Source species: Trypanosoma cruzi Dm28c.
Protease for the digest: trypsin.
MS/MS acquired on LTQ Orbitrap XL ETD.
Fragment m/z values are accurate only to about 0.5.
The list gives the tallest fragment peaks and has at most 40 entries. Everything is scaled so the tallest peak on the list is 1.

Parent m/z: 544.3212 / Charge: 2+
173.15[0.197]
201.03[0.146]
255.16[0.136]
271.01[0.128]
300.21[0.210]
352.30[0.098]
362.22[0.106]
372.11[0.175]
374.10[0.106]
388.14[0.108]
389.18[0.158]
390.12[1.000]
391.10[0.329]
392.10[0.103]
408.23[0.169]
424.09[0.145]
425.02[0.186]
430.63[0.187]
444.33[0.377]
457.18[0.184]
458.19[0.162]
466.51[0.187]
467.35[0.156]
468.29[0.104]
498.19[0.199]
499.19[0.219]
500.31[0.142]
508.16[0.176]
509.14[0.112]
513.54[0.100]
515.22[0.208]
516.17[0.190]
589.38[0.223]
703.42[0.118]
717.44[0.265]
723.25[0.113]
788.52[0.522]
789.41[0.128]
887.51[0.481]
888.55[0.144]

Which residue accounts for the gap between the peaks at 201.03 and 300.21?
A gap of 99.18 fits valine (V), residue mass 99.07.

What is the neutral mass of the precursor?
The value is 1086.628 Da, the product of (m/z − 1.00728) and 2.

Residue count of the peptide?
It contains 10 residues.

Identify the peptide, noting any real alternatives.
SLVAQSLIEK (99%)

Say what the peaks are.
y3+	389.18
y5+	589.38
y6+	717.44
y7+	788.52
y8+	887.51
y8++	444.33
b2+	201.03
b3+	300.21
b5+	499.19
a2+	173.15
y7+ isotope	789.41
y8+ isotope	888.55

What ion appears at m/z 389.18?
The ion y3+ accounts for m/z 389.18: the last 3 residues (IEK), charge 1+.

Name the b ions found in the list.
b2, b3 and b5.